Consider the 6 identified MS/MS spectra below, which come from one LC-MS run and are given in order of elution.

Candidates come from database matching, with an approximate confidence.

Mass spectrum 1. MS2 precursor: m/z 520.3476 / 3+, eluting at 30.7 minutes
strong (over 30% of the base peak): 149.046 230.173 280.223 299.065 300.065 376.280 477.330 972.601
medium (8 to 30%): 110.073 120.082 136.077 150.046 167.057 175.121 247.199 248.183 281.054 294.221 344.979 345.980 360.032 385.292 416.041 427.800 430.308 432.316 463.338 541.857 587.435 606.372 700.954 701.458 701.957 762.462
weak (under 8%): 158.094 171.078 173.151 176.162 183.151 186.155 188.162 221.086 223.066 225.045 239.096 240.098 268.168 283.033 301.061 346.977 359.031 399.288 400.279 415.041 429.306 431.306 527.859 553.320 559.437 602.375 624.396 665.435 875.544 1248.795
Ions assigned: 376.280 -> y(1) | 477.330 -> y(2) | 606.372 -> y(3) | 762.462 -> y(5) | 875.544 -> y(6) | 972.601 -> y(7) | 587.435 -> b(1) | 294.221 -> b(1)++ | 399.288 -> b(3)++ | 427.800 -> b(4)++ | 541.857 -> b(6)++ | 559.437 -> a(1) | 268.168 -> PLG internal | 230.173 -> cleaved tag
Rank 1: [TMT6plex]-K[TMT6plex]PLGVETK[TMT6plex]
Match probability: 0.99
Also possible: none

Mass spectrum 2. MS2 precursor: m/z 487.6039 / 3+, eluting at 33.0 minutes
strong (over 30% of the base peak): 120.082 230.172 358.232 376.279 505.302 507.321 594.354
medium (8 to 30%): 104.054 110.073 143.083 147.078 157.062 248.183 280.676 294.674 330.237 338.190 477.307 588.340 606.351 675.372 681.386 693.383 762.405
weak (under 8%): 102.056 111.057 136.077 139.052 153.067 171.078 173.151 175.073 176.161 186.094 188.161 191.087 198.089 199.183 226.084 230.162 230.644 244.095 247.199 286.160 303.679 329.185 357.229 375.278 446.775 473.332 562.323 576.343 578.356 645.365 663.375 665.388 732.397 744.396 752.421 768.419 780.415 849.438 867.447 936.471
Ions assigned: 376.279 -> y(1) | 507.321 -> y(2) | 594.354 -> y(3) | 681.386 -> y(4) | 768.419 -> y(5) | 358.232 -> b(1) | 505.302 -> b(2) | 606.351 -> b(3) | 693.383 -> b(4) | 780.415 -> b(5) | 867.447 -> b(6) | 576.343 -> y(3)-H2O | 663.375 -> y(4)-H2O | 588.340 -> b(3)-H2O | 675.372 -> b(4)-H2O | 762.405 -> b(5)-H2O | 849.438 -> b(6)-H2O | 936.471 -> b(7)-H2O | 330.237 -> a(1) | 477.307 -> a(2) | 578.356 -> a(3) | 665.388 -> a(4) | 752.421 -> a(5) | 147.078 -> SS-CO internal | 157.062 -> SS-H2O internal | 175.073 -> SS internal | 104.054 -> immonium M | 120.082 -> immonium F | 230.172 -> cleaved tag
Rank 1: [TMT6plex]-QFTSSSSMK[TMT6plex]
Match probability: 0.99
Also possible: none

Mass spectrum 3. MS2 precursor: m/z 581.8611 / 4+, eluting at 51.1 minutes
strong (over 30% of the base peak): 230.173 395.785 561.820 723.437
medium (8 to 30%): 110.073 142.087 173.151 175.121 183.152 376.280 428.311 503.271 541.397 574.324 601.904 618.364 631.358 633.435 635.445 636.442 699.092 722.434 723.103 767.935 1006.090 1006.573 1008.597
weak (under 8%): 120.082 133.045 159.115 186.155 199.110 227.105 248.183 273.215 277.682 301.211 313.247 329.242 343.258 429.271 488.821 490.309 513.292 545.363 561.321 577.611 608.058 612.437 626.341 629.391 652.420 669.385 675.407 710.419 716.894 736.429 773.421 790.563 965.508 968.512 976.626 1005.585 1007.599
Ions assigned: 376.280 -> y(1) | 790.563 -> y(3) | 395.785 -> y(3)++ | 976.626 -> y(5) | 488.821 -> y(5)++ | 545.363 -> y(6)++ | 601.904 -> y(7)++ | 608.058 -> y(10)+++ | 675.407 -> y(12)+++ | 301.211 -> b(1) | 503.271 -> b(3) | 1007.599 -> b(5) | 561.820 -> b(6)++ | 618.364 -> b(7)++ | 710.419 -> b(9)++ | 767.935 -> b(10)++ | 273.215 -> a(1) | 577.611 -> precursor-NH3++++ | 120.082 -> immonium F | 230.173 -> cleaved tag
Rank 1: [TMT6plex]-ASDK[TMT6plex]FDIIADGK[TMT6plex]K[TMT6plex]
Match probability: 0.99
Also possible: none

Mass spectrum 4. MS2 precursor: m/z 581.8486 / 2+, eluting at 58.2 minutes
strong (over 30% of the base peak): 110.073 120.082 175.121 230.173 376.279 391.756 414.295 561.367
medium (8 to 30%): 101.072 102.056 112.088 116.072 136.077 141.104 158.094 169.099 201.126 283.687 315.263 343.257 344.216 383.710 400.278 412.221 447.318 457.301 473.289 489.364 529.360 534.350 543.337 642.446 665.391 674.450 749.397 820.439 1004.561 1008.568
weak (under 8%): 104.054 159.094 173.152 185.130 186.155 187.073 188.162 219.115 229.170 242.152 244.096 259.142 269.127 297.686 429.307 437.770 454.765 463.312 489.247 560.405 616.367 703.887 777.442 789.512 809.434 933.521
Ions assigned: 175.121 -> y(1) | 489.247 -> y(4) | 749.397 -> y(6) | 820.439 -> y(7) | 343.257 -> b(1) | 414.295 -> b(2) | 561.367 -> b(3) | 674.450 -> b(4) | 158.094 -> y(1)-NH3 | 315.263 -> a(1) | 101.072 -> immonium Q | 102.056 -> immonium E | 112.088 -> immonium R-NH3 | 120.082 -> immonium F | 230.173 -> cleaved tag
Rank 1: [TMT6plex]-IAFLQGER
Match probability: 0.95
Also possible: none

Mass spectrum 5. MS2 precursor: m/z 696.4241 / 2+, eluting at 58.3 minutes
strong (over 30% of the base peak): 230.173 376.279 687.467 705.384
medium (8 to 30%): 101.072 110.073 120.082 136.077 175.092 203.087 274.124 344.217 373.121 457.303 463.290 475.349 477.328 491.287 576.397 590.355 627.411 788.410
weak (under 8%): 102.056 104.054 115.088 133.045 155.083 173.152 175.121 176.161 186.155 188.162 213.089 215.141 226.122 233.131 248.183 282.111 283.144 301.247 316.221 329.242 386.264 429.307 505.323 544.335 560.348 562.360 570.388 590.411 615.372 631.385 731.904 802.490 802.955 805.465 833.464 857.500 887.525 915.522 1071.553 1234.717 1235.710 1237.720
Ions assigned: 376.279 -> y(1) | 477.328 -> y(2) | 590.411 -> y(3) | 687.467 -> y(4) | 802.490 -> y(5) | 344.217 -> b(1) | 491.287 -> b(2) | 590.355 -> b(3) | 705.384 -> b(4) | 915.522 -> b(6) | 316.221 -> a(1) | 463.290 -> a(2) | 562.360 -> a(3) | 887.525 -> a(6) | 213.089 -> DP internal | 215.141 -> IT internal | 120.082 -> immonium F | 230.173 -> cleaved tag
Rank 1: [TMT6plex]-NFVDPITK[TMT6plex]
Match probability: 0.99
Also possible: none

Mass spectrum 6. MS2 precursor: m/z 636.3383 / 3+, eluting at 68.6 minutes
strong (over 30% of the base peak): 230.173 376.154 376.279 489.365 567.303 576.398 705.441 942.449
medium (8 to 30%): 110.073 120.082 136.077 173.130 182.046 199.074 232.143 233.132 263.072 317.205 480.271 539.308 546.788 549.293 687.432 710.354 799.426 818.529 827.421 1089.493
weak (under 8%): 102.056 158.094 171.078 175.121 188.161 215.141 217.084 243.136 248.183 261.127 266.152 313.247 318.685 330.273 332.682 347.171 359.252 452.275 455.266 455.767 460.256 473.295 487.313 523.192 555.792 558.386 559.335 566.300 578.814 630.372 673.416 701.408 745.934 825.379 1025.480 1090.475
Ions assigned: 376.279 -> y(1) | 489.365 -> y(2) | 576.398 -> y(3) | 705.441 -> y(4) | 818.529 -> y(5) | 317.205 -> b(1) | 480.271 -> b(2) | 567.303 -> b(3) | 827.421 -> b(5) | 942.449 -> b(6) | 1089.493 -> b(7) | 359.252 -> y(1)-NH3 | 558.386 -> y(3)-H2O | 687.432 -> y(4)-H2O | 549.293 -> b(3)-H2O | 452.275 -> a(2) | 539.308 -> a(3) | 799.426 -> a(5) | 199.074 -> ES-H2O internal | 215.141 -> LE-CO internal | 217.084 -> ES internal | 233.132 -> PY-CO internal | 243.136 -> LE internal | 261.127 -> PY internal | 263.072 -> DM[Oxidation] internal | 376.154 -> PYD internal | 523.192 -> PYDM[Oxidation] internal | 102.056 -> immonium E | 136.077 -> immonium Y | 230.173 -> cleaved tag
Rank 1: [TMT6plex]-SYSPYDM[Oxidation]LESIK[TMT6plex]
Match probability: 0.99
Also possible: none

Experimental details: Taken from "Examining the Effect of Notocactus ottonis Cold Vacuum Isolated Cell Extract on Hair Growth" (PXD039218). Topical application of a cactus (Notocactus ottonis) cell extract, minoxidil (positive control) or vehicle was tested for hair growth in mice. Back skin was sampled at 1, 2 and 3 weeks for TMT-based proteomics. Conditions of this sample: organism: Mus musculus; material: skin; treatment: vehicle (propylene glycol, ethanol, water); time: 1 week; fraction: 4. Proteins were digested with trypsin. The instrument was Q Exactive, and the fragmentation method was HCD.